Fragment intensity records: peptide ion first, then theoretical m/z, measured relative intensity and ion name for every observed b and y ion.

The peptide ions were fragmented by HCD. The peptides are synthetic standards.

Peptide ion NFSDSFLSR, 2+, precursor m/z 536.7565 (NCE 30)
```
175.119 / 10 y1
262.119 / 18 b2
262.151 / 11 y2
349.151 / 7 b3
375.235 / 11 y3
479.735 / 1 y8²⁺
522.303 / 14 y4
609.336 / 36 y5
724.362 / 41 y6
811.394 / 100 y7
958.463 / 5 y8
```

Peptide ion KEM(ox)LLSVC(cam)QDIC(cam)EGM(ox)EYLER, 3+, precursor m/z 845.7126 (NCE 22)
```
175.119 / 19 y1
304.162 / 27 y2
405.180 / 3 b3
409.228 / 3 b7²⁺
417.246 / 32 y3
428.697 / 4 y6²⁺
457.208 / 4 y7²⁺
489.243 / 4 b8²⁺
518.264 / 9 b4
521.729 / 9 y8²⁺
553.273 / 8 b9²⁺
580.309 / 25 y4
601.744 / 58 y9²⁺
610.786 / 65 b10²⁺
631.348 / 61 b5
658.286 / 22 y10²⁺
667.328 / 31 b11²⁺
709.352 / 21 y5
715.800 / 7 y11²⁺
718.380 / 16 b6
747.344 / 15 b12²⁺
779.829 / 14 y12²⁺
811.865 / 14 b13²⁺
817.449 / 92 b7
840.375 / 41 b14²⁺
856.387 / 12 y6
859.845 / 35 y13²⁺
909.379 / 8 y14²⁺
913.408 / 76 y7
913.893 / 4 b15²⁺
952.895 / 18 y15²⁺
977.479 / 17 b8
978.414 / 15 b16²⁺
1009.437 / 6 y16²⁺
1042.451 / 51 y8
1059.946 / 8 b17²⁺
1065.979 / 2 y17²⁺
1105.538 / 11 b9
1116.488 / 5 b18²⁺
1139.497 / 3 y18²⁺
1181.010 / 7 b19²⁺
1202.482 / 100 y9
1220.565 / 33 b10
1315.566 / 13 y10
1333.649 / 28 b11
1430.593 / 11 y11
1493.680 / 4 b12
```

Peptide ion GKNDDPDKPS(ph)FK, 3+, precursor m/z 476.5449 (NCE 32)
```
147.113 / 36 y1
186.124 / 51 b2
265.614 / 3 b5²⁺
279.620 / 6 y4²⁺
294.181 / 19 y2
300.167 / 13 b3
415.194 / 21 b4
449.707 / 16 y7²⁺
461.180 / 4 y3
530.221 / 100 b5
558.232 / 5 y4
621.756 / 3 y10²⁺
627.273 / 3 b6
686.327 / 7 y5
742.300 / 24 b7
870.395 / 5 b8
898.407 / 5 y7
```

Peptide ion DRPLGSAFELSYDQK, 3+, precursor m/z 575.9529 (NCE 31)
```
147.113 / 6 y1
272.135 / 5 b2
275.171 / 24 y2
313.666 / 2 b6²⁺
320.650 / 3 y5²⁺
349.185 / 5 b7²⁺
377.193 / 2 y6²⁺
390.198 / 19 y3
422.719 / 5 b8²⁺
482.272 / 5 b4
487.241 / 7 b9²⁺
515.248 / 1 y8²⁺
539.294 / 7 b5
543.783 / 2 b10²⁺
553.262 / 25 y4
587.299 / 2 b11²⁺
626.326 / 22 b6
640.294 / 72 y5
697.363 / 100 b7
753.378 / 57 y6
844.431 / 38 b8
882.420 / 27 y7
973.474 / 52 b9
1029.489 / 8 y8
1086.558 / 2 b10
```

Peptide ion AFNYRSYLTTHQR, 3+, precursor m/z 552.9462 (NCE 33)
```
175.119 / 12 y1
219.113 / 14 b2
220.622 / 11 y3²⁺
271.146 / 9 y4²⁺
303.178 / 12 y2
321.670 / 8 y5²⁺
333.156 / 2 b3
378.212 / 2 y6²⁺
440.236 / 25 y3
541.284 / 34 y4
581.310 / 5 y9²⁺
642.332 / 45 y5
652.320 / 3 b5
662.841 / 20 y10²⁺
719.863 / 100 y11²⁺
739.352 / 6 b6
755.416 / 11 y6
793.397 / 28 y12²⁺
902.416 / 18 b7
918.479 / 2 y7
1005.511 / 4 y8
1015.500 / 7 b8
1116.547 / 2 b9
1217.595 / 1 b10
```

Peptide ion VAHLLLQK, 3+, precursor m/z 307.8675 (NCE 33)
```
147.113 / 56 y1
171.113 / 1 b2
275.171 / 38 y2
308.172 / 100 b3
376.245 / 32 y6²⁺
388.255 / 42 y3
411.763 / 6 y7²⁺
421.256 / 18 b4
501.340 / 32 y4
534.340 / 5 b5
614.424 / 36 y5
751.482 / 3 y6
```

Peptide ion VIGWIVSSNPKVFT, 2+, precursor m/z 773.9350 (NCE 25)
```
120.066 / 6 y1
213.160 / 48 b2
267.134 / 41 y2
270.181 / 22 b3
366.202 / 4 y3
456.261 / 90 b4
494.297 / 4 y4
546.308 / 2 y10²⁺
569.345 / 53 b5
591.350 / 46 y5
639.348 / 5 y11²⁺
640.872 / 29 b12²⁺
667.859 / 7 y12²⁺
668.413 / 27 b6
705.393 / 16 y6
714.406 / 25 b13²⁺
724.401 / 6 y13²⁺
755.445 / 7 b7
792.425 / 24 y7
842.477 / 3 b8
879.457 / 72 y8
956.520 / 9 b9
978.525 / 100 y9
1091.609 / 74 y10
1181.668 / 6 b11
1277.689 / 7 y11
1280.736 / 29 b12
1334.710 / 50 y12
1427.805 / 3 b13
1447.794 / 1 y13
```

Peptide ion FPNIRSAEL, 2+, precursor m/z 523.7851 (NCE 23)
```
132.102 / 8 y1
245.128 / 10 b2
261.145 / 2 y2
359.171 / 2 b3
393.716 / 2 b7²⁺
401.725 / 3 y7²⁺
450.251 / 100 y8²⁺
458.238 / 30 b8²⁺
472.255 / 3 b4
575.315 / 9 y5
628.357 / 2 b5
688.399 / 5 y6
786.426 / 7 b7
802.442 / 29 y7
899.495 / 17 y8
915.468 / 9 b8
```

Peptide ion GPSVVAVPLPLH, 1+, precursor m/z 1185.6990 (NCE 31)
```
156.077 / 28 y1
269.161 / 3 y2
341.182 / 4 b4
366.214 / 100 y3
440.250 / 4 b5
479.298 / 5 y4
511.287 / 15 b6
576.350 / 94 y5
610.356 / 13 b7
675.419 / 12 y6
707.409 / 4 b8
820.493 / 10 b9
845.524 / 4 y8
1030.630 / 4 b11
```